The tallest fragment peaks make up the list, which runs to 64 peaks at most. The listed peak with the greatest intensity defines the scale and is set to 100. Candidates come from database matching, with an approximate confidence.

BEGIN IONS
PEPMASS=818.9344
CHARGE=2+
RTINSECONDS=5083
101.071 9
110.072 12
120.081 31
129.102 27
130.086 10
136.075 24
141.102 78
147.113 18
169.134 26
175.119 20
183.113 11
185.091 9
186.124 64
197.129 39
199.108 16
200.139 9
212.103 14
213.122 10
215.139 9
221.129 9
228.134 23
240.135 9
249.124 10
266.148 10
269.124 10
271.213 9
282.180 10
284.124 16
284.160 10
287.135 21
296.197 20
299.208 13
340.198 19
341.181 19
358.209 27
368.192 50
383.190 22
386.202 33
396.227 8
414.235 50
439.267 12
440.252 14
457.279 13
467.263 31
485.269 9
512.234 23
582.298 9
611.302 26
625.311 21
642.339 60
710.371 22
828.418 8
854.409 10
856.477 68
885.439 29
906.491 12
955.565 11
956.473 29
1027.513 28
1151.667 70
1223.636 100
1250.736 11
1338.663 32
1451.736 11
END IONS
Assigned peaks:
m/z 175.12: y1
m/z 642.34: y5
m/z 828.42: y6
m/z 885.44: y7
m/z 956.47: y8
m/z 1027.51: y9
m/z 1223.64: y11
m/z 1338.66: y12
m/z 1451.74: y13
m/z 186.12: b1
m/z 299.21: b2
m/z 414.24: b3
m/z 625.31: y5-NH3
m/z 282.18: b2-NH3
m/z 396.23: b3-H2O
m/z 271.21: a2
m/z 383.19: internal DPVA
Candidate: (cam)-KLDPVAAGWPPC(cam)LR
Posterior probability: 45%
Not ruled out: K(cam)LDPVAAGWPPC(cam)LR (40%)
Positional isomers that this scan does not fully resolve.

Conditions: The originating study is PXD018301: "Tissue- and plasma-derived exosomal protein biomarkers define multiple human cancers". Species listed for the study: Homo sapiens and Mus musculus. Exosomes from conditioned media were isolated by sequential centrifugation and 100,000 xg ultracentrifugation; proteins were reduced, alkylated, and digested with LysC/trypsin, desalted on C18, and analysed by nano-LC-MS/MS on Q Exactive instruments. The digesting enzyme was trypsin. Fragmentation type: HCD.